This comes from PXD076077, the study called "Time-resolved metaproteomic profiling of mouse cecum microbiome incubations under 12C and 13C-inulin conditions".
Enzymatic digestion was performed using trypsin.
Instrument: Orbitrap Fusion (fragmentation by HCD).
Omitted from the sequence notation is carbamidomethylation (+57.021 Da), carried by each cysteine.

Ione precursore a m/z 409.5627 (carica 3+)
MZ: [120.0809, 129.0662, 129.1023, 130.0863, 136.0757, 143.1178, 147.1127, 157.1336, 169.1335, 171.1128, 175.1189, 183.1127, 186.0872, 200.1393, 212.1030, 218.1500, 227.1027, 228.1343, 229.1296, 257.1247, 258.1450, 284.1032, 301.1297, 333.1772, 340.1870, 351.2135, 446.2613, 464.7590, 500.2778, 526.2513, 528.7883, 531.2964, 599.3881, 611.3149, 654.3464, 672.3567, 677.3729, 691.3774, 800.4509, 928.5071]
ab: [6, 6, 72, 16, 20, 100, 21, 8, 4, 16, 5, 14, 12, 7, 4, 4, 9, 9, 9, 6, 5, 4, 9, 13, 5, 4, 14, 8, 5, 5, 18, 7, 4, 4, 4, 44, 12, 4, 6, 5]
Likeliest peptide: GLGAGAKPEIGEK
How sure: very high
Other candidates: none in contention
Calculated mass: 1225.6667 Da
Intensity explained: 77%
Precursor neutral mass: 1225.666 Da
Order not shown by the fragments: G1-L2, G5-A6, P8-E9, G11-E12
Peak annotations:
* 147.1127 = y1
* 333.1772 = y3
* 446.2613 = y4
* 672.3567 = y6
* 800.4509 = y7
* 928.5071 = y9
* 464.7590 = y9++
* 500.2778 = y10++
* 528.7883 = y11++
* 171.1128 = b2
* 228.1343 = b3
* 129.1023 = y1-H2O
* 130.0863 = y1-NH3
* 258.1450 = y2-H2O
* 654.3464 = y6-H2O
* 143.1178 = a2
* 200.1393 = a3
* 129.0662 = internal GA
* 186.0872 = internal GAG
* 227.1027 = internal PE
* 257.1247 = internal GAGA
* 340.1870 = internal PEI
* 526.2513 = internal PEIGE